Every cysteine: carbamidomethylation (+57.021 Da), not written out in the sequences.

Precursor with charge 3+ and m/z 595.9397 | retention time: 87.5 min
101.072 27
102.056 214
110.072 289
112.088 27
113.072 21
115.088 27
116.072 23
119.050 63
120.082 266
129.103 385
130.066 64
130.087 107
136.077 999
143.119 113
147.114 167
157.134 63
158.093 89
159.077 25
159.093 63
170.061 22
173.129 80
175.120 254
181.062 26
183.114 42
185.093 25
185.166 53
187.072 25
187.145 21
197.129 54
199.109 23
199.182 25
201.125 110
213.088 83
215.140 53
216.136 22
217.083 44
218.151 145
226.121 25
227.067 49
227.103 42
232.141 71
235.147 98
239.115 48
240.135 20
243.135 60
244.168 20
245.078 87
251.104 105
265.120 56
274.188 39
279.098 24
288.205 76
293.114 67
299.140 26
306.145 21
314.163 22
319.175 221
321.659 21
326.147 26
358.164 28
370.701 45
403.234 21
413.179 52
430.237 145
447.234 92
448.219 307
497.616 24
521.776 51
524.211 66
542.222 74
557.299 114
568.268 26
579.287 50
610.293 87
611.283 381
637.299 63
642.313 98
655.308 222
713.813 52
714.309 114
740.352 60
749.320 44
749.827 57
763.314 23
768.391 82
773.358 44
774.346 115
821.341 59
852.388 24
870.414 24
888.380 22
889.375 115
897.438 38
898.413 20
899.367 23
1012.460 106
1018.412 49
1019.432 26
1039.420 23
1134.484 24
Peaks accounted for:
175.120	y1 +R
232.141	y2 +G
319.175	y3 +S
448.219	y4 +Q[Deamidated]
611.283	y5 +Y
306.145	y5++
774.346	y6 +Y
889.375	y7 +D
1018.412	y8 +E
326.147	b3 +STH
413.179	b4 +S
542.222	b5 +E
655.308	b6 +L
768.391	b7 +L
897.438	b8 +E
1012.460	b9 +D
158.093	y1-NH3
524.211	b5-H2O
637.299	b6-H2O
215.140	int(EL-CO)
217.083	int(SE)
227.067	int(ED-H2O)
239.115	int(TH)
243.135	int(EL)
245.078	int(ED)
251.104	int(DY-CO)
265.120	int(YQ[Deamidated]-CO)
279.098	int(DY)
293.114	int(YQ[Deamidated])
358.164	int(LED)
102.056	imm(E)
110.072	imm(H)
112.088	imm(R-NH3)
136.077	imm(Y)
Top hit: STHSELLEDYYQ[Deamidated]SGR, secure, 99%
Elemental formula: C76H112N20O30; Calculated monoisotopic mass: 1784.7853 Da; Mass error: +6.7 ppm; Taxon: Homo sapiens

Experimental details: The origin of the sample is Homo sapiens. Sample conditions: method: Q Exactive, LC-MS/MS. The peptides result from digestion with trypsin. Peptide fragmentation: HCD.